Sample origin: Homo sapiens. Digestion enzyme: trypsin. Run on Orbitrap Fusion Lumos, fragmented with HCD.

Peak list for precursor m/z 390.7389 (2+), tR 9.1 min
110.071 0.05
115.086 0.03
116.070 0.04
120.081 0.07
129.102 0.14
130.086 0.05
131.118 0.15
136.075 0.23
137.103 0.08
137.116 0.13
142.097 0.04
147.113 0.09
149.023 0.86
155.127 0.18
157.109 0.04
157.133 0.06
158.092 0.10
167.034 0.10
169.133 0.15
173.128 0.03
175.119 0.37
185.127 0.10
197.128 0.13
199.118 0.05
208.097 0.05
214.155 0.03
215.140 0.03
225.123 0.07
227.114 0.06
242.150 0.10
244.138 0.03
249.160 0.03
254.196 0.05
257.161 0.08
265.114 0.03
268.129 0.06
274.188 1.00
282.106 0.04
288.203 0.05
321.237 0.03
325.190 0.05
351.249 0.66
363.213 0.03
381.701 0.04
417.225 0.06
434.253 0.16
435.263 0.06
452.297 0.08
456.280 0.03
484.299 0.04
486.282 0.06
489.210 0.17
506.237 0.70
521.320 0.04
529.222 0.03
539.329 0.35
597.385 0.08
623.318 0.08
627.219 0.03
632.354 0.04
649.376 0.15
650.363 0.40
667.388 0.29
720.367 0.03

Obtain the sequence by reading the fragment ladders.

The precursor ion (m/z 390.7389, charge 2+) has a neutral mass of 779.463 Da.

y ions in order from the C-terminus, measured from water plus a proton (19.018):
y1 155.127: +136.109 = K(+8.01)
y2 254.196: +99.069 = V
y3 351.249: +97.053 = P
y4 452.297: +101.048 = T
y5 539.329: +87.032 = S
y6 667.388: +128.059 = Q
Last y ion to MH+: 113.08 = L/I

The sequence assigned to this spectrum is IQSTPVK(+8.01), and its computed mass is 779.463 Da. Telling L from I takes more than these masses.

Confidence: 99%
Annotated peaks: 351.249 -> y3 | 650.363 -> y6-NH3 | 539.329 -> y5 | 667.388 -> y6 | 155.127 -> y1 | 649.376 -> y6-H2O | 137.116 -> y1-H2O | 242.150 -> b2 | 452.297 -> y4 | 225.123 -> b2-NH3 | 254.196 -> y2 | 325.190 -> y6-H2O++ | 521.320 -> y5-H2O | 214.155 -> a2